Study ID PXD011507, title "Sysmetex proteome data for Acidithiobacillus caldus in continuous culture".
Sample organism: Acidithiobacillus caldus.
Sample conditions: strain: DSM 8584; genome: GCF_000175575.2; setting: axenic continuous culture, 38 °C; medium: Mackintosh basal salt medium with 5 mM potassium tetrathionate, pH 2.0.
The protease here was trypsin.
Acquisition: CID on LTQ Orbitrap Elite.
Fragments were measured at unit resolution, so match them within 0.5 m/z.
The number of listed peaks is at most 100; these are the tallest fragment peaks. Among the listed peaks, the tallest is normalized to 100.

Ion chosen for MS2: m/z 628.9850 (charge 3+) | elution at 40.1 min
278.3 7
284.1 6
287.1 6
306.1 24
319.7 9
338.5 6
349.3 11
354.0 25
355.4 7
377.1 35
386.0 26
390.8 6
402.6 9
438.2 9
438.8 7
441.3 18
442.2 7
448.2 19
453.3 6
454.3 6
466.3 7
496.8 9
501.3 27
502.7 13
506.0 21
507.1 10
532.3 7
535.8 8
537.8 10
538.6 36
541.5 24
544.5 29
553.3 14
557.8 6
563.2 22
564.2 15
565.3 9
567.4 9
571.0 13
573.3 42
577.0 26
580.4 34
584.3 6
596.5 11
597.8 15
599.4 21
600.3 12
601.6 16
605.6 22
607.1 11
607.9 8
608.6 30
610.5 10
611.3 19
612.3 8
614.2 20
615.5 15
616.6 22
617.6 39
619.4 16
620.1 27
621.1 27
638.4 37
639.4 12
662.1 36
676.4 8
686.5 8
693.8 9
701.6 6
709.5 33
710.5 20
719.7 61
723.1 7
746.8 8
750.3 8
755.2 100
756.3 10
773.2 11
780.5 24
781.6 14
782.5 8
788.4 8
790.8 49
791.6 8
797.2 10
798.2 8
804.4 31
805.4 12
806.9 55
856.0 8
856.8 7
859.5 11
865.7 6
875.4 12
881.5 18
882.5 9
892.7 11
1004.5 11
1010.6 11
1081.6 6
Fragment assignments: {"755.2": "y(14)²⁺", "719.7": "y(13)²⁺", "806.9": "b(16)²⁺", "790.8": "y(15)²⁺", "573.3": "y(16)³⁺", "638.4": "y(5)", "662.1": "y(12)²⁺", "377.1": "b(4)", "709.5": "y(6)", "804.4": "b(8)", "501.3": "y(4)", "306.1": "b(3)", "780.5": "y(7)", "541.5": "y(10)²⁺", "563.2": "b(6)", "605.6": "y(11)²⁺", "506.0": "y(9)²⁺", "710.5": "y(6) iso1", "448.2": "b(5)", "881.5": "y(8)", "781.6": "y(7) iso1", "553.3": "b(11)²⁺", "502.7": "b(10)²⁺", "805.4": "b(8) iso1", "639.4": "y(5) iso1", "875.4": "b(9)", "1010.6": "y(9)", "1004.5": "b(10)", "438.2": "b(9)²⁺", "882.5": "y(8) iso1", "676.4": "b(7)", "750.3": "b(15)²⁺", "856.0": "b(17)²⁺", "390.8": "y(7)²⁺", "1081.6": "y(10)"}
Peptide call: [Gln->pyro-Glu]-QGHAADLQAETAAHNIVR
Estimated probability: 99%
Also possible: none
Modified residues: cyclisation to pyroglutamate on the N-terminus
Molecular formula: C79H125N27O27
Error: +5.0 ppm
Share of listed intensity explained: 50%
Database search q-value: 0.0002
From protein: Pyridine nucleotide-disulfide oxidoreductase (BAE27_15870, A0A1E7YIQ5)
Protein's organism: Acidithiobacillus caldus
Observed mass: 1883.933 Da
Order not fixed by the main ion series: Q1-G2